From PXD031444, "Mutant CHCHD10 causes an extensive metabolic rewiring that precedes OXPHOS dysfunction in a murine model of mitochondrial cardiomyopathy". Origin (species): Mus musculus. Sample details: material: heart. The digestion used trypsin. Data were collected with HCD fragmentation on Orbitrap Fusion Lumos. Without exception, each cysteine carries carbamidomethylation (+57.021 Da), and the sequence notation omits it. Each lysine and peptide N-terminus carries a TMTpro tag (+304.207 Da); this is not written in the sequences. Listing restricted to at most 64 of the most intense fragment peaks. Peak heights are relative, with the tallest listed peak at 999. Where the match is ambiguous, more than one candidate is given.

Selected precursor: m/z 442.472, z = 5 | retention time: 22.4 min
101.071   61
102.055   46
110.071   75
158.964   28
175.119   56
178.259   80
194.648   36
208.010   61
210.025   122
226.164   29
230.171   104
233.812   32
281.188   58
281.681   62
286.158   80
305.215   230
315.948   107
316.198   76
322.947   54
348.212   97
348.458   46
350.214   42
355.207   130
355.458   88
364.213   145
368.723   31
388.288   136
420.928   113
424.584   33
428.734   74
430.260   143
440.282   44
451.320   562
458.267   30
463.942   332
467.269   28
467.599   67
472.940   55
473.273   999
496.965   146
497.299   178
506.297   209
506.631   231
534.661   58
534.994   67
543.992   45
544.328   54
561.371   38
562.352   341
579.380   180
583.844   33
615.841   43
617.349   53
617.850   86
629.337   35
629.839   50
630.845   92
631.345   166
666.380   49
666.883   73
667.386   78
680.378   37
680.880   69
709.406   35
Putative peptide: REHEKEVLQK - firm
Bonds covered: 7 of 9
Taxon: Mus musculus
Interpreted peaks: 101.071: Imm-Q; 102.055: Imm-E; 110.071: Imm-H; 226.164: y1 2+; 281.681: y2-NH3 2+; 286.158: b4 3+; 305.215: whole tag; 355.207: b3-H2O 2+; 364.213: b3 2+; 428.734: b4 2+; 430.260: b5 3+; 451.320: y1; 473.273: b6 3+; 506.297: b7 3+; 506.631: b7 3+ isotope; 543.992: b8 3+; 544.328: b8 3+ isotope; 561.371: y2-H2O; 562.352: internal-EK; 579.380: y2; 709.406: b6 2+